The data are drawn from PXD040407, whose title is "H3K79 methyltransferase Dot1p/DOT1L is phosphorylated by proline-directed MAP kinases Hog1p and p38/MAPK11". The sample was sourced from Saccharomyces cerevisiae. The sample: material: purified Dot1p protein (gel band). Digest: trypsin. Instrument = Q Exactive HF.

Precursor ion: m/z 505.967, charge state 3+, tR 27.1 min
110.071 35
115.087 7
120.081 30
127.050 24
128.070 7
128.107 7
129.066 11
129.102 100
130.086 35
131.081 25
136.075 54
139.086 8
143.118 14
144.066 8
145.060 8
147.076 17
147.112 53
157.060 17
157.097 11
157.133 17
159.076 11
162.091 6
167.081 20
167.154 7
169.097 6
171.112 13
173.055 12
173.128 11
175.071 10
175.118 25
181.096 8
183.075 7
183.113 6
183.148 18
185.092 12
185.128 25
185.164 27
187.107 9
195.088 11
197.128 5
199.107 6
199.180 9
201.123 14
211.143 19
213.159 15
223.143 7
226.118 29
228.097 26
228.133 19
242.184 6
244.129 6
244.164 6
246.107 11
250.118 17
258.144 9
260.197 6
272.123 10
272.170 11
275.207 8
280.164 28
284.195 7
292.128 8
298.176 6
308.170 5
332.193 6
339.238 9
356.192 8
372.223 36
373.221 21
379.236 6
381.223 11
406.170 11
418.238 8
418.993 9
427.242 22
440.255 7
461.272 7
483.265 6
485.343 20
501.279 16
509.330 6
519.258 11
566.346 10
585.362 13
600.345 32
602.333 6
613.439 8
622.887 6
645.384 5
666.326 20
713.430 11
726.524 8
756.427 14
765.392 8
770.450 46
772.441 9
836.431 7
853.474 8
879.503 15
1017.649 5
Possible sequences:
- GDVINYQIKPLKK | confident
Modified residues: none | Formula: C70H118N18O19 | Theoretical neutral mass: 1514.8821 Da | Intensity explained: 24% | Bonds covered: 9 of 12 | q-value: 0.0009 | Species: Saccharomyces cerevisiae | Residues the ladder does not order: G1-D2, Y6-Q7, P10-L11
Fragment matches: {"y1": 147.11, "y2": 275.21, "y4": 485.34, "y5": 613.44, "y6": 726.52, "y8": 1017.65, "y8^2": 509.33, "y9^2": 566.35, "y10^2": 622.89, "b2": 173.06, "b3": 272.12, "y1-H2O": 129.10, "y1-NH3": 130.09, "a2": 145.06, "a3": 244.13, "imm Y": 136.08}